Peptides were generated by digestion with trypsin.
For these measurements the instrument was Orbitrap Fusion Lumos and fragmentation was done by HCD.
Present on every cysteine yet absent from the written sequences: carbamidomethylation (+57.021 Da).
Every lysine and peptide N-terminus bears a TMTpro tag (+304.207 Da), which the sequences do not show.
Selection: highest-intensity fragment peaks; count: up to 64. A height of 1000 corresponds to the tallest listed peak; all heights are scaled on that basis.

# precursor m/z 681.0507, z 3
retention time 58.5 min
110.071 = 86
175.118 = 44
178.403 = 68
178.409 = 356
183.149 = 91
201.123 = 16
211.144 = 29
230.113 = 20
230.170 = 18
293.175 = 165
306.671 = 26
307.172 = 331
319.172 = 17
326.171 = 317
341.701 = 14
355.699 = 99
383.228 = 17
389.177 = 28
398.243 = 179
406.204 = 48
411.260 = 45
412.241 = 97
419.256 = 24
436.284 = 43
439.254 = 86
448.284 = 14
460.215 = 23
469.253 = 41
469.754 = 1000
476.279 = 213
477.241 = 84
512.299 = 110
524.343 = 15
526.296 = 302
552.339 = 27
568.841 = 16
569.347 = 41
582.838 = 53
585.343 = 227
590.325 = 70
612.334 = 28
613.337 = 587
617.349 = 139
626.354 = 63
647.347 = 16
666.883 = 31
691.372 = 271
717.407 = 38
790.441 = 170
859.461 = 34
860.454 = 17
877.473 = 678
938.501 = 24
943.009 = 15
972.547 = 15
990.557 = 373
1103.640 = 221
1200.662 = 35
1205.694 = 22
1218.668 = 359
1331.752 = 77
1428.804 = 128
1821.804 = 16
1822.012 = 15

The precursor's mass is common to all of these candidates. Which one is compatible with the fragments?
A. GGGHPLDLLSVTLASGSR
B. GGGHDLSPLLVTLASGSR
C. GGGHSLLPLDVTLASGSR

The peptide is GGGHPLDLLSVTLASGSR (A). Per candidate, the matched b and y ions number 24 for A, 13 for B and 15 for C.

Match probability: 99%
Ion assignments: 469.75 is b(7)++ | 877.47 is y(9) | 613.34 is b(4) | 990.56 is y(10) | 1218.67 is y(12) | 307.17 is b(4)++ | 326.17 is internal PLD | 526.30 is b(8)++ | 691.37 is y(7) | 585.34 is a(4) | 1103.64 is y(11) | 476.28 is b(3) | 790.44 is y(8) | 617.35 is b(10)-H2O++ | 1428.80 is y(14) | 355.70 is b(5)++ | 412.24 is b(6)++ | 183.15 is internal PL-CO | 110.07 is Imm-H | 439.25 is internal PLDL | 477.24 is y(5) | 1331.75 is y(13) | 590.33 is y(6) | 626.35 is b(10)++ | 582.84 is b(9)++ | 406.20 is y(4) | 175.12 is y(1) | 717.41 is b(12)-H2O++ | 1200.66 is y(12)-H2O | 859.46 is y(9)-H2O | 666.88 is b(11)-H2O++ | 211.14 is internal PL | 389.18 is y(4)-NH3 | 552.34 is internal PLDLL | 938.50 is b(7) | 419.26 is b(2) | 460.22 is y(5)-NH3 | 860.45 is y(9)-NH3 | 319.17 is y(3) | 201.12 is internal LS | 972.55 is y(10)-H2O | 448.28 is a(3)